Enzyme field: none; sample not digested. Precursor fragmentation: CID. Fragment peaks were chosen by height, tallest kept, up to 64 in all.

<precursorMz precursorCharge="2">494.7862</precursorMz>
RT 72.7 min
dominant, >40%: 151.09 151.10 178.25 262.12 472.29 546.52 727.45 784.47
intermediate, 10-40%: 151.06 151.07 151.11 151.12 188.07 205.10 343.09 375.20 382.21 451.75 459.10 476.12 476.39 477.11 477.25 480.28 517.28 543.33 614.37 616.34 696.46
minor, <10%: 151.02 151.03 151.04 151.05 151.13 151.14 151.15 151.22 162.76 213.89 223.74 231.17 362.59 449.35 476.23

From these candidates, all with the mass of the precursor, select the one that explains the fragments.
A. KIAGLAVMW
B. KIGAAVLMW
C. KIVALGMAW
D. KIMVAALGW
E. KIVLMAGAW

Answer D: KIMVAALGW.

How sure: firm
Interpreted peaks:
205.10: y1+ +W
262.12: y2+ +G
375.20: y3+ +L
517.28: y5+ +AA
616.34: y6+ +V
472.29: b4+
543.33: b5+ +A
614.37: b6+ +A
727.45: b7+ +L
784.47: b8+ +G